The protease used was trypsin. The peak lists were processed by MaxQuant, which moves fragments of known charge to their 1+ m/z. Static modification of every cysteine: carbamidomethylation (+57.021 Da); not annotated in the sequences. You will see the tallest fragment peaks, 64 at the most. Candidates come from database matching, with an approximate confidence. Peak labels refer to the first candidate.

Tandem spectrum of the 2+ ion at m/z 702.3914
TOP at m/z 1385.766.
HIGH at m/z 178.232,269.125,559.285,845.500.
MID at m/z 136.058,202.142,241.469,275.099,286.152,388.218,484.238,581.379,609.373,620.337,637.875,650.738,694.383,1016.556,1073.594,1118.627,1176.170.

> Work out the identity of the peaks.
388.218  y4
559.285  y6 +GN
1118.627  y11
637.875  y12²⁺ +R
286.152  b2 +ER
609.373  b5 +PLI
845.500  b7 +VH
1016.556  b9 +GN
1073.594  b10 +G
269.125  b2-NH3
620.337  b12-H2O²⁺
581.379  a5

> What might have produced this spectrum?
ERPLIVHGNGPSK
Confidence in the match: 99%

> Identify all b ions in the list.
b2, b5, b7, b9 and b10.

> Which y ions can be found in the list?
y4, y6, y11 and y12.

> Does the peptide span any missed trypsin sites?
Missed cleavages: none.